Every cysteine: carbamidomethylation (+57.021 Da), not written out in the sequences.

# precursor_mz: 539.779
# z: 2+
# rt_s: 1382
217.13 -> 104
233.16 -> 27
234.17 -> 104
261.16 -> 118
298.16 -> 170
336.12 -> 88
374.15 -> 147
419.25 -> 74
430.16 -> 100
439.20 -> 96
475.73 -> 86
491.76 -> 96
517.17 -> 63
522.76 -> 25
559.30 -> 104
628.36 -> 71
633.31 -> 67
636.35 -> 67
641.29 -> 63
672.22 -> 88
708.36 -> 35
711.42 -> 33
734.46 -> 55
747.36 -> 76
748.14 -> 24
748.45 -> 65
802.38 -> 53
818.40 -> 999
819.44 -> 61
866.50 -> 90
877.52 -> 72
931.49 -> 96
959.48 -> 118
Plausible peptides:
1. FIANDETLR	very strong
Mods: none
Bonds covered: 4 of 8
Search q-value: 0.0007
Protein's organism: Brucella abortus
Order taken from the database: D5-R9
Marked peaks:
mz,ion
261.16,b2
430.16,internal-ANDE
633.31,y5
747.36,y6
818.40,y7
931.49,y8

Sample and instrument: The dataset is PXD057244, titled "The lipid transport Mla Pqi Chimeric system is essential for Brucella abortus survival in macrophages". Species of origin: Brucella abortus. Recorded for this sample: material: cell lysate; extract: Strep-tag affinity pull-down of MpcA (MagStrep XT beads). For digestion, trypsin was used. The instrument in this experiment was timsTOF Pro.